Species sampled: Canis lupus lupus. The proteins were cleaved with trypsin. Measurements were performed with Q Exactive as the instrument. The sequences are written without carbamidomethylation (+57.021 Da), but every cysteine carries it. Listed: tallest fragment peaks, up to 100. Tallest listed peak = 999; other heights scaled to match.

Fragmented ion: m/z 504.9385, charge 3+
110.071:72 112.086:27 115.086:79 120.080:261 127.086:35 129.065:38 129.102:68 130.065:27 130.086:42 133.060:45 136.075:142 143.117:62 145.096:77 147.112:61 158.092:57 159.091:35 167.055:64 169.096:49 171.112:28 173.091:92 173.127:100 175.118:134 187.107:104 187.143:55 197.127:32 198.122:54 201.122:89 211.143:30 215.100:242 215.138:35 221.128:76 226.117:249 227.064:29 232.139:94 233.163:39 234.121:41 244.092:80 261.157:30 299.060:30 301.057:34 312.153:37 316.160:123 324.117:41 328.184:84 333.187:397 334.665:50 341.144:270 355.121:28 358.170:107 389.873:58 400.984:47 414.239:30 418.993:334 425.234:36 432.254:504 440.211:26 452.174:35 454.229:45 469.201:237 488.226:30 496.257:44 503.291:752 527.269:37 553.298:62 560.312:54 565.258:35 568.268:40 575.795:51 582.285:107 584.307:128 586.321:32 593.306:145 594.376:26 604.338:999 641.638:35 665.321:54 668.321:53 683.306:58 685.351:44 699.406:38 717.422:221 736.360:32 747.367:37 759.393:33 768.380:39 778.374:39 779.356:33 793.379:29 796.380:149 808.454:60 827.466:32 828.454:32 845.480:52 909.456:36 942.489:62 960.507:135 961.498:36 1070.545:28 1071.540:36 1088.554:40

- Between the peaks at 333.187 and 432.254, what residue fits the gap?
  The interval measures 99.067 and matches valine (V), residue mass 99.068.

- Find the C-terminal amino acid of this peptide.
  Arginine (R)

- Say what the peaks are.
  * 175.118 = y1
* 232.139 = y2
* 333.187 = y3
* 432.254 = y4
* 503.291 = y5
* 604.338 = y6
* 717.422 = y7
* 845.480 = y8
* 960.507 = y9
* 1088.554 = y10
* 593.306 = y11(2+)
* 215.100 = b2
* 328.184 = b3
* 425.234 = b4
* 553.298 = b5
* 668.321 = b6
* 796.380 = b7
* 909.456 = b8
* 158.092 = y1-NH3
* 316.160 = y3-NH3
* 414.239 = y4-H2O
* 586.321 = y6-H2O
* 699.406 = y7-H2O
* 827.466 = y8-H2O
* 828.454 = y8-NH3
* 942.489 = y9-H2O
* 1070.545 = y10-H2O
* 1071.540 = y10-NH3
* 584.307 = y11-H2O(2+)
* 778.374 = b7-H2O
* 779.356 = b7-NH3
* 187.107 = a2
* 768.380 = a7
* 143.117 = AV-CO internal
* 145.096 = TA-CO internal
* 171.112 = AV internal
* 173.091 = TA internal
* 173.127 = VT-CO internal
* 187.143 = LT-CO internal
* 197.127 = LT-H2O internal
* 198.122 = PQ-CO internal
* 201.122 = VT internal
* 211.143 = LP internal
* 215.138 = LT internal
* 226.117 = PQ internal
* 244.092 = QD internal
* 341.144 = PQD internal
* 454.229 = DLPQ internal
* 469.201 = PQDQ internal
* 582.285 = PQDQL internal
* 112.086 = R-NH3 immonium

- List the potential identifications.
  VDLPQDQLTAVTGR
Confidence: secure

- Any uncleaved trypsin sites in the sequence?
  None.

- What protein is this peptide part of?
  Malate dehydrogenase (LOC119881628, A0A8C0MPQ4), residues 236 to 249 (shared; other genes: 4).